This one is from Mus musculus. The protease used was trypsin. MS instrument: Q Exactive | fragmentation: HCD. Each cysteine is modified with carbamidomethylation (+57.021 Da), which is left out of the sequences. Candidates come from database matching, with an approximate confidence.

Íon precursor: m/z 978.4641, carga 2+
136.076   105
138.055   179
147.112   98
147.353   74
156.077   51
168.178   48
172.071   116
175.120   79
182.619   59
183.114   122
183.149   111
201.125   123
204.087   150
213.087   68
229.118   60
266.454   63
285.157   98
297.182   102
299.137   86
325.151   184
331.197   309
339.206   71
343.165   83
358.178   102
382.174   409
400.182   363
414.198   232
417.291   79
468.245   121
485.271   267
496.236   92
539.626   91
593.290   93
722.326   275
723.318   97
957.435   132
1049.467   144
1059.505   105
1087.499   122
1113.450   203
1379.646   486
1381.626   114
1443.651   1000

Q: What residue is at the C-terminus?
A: Lysine [K].

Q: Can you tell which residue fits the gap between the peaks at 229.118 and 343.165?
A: Gap 114.047: asparagine (N), residue mass 114.043.

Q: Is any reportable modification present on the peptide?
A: Yes. Modification list: oxidation on M8.

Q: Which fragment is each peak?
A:
y1 +K 147.112
y3 +PS 331.197
y5 +FD 593.290
y8 +SNY 957.435
y12 1443.651
y12 2+ 722.326
b2 +EV 229.118
b3 +N 343.165
b4 +G 400.182
y12-CH4SO 1379.646
b3-H2O 325.151
b4-H2O 382.174
b5-NH3 496.236
a2 201.125
internal NG 172.071
internal DP 213.087
internal NGL 285.157
internal PIM(ox) 358.178
immonium Y 136.076

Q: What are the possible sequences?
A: EVNGLPIM(ox)ESNYFDPSK 0.99

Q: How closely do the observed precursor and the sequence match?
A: Error +7.9 ppm vs. calculated m/z 978.4564.